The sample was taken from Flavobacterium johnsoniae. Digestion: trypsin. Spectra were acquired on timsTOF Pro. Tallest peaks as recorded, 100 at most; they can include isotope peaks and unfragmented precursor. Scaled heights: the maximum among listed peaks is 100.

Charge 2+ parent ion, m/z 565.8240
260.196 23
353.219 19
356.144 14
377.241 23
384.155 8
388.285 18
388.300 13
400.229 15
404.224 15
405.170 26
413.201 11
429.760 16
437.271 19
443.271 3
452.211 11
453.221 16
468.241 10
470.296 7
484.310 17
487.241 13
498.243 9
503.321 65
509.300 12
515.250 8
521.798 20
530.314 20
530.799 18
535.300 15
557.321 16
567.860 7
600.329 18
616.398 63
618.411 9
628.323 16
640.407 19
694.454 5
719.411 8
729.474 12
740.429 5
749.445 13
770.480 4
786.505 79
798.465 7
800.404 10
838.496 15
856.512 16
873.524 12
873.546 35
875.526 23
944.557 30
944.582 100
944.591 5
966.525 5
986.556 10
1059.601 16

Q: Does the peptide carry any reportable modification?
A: Negative.

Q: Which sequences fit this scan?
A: ADNTLIKDLK
Posterior probability: 0.99

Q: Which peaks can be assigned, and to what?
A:
260.196,y2
384.155,b4-18
470.296,LIKD internal
503.321,y4
515.250,b5
521.798,y9-17^2
530.314,y9^2
557.321,parent-17^2
600.329,a6
616.398,y5
628.323,b6
729.474,y6
944.582,y8
966.525,b9-18
1059.601,y9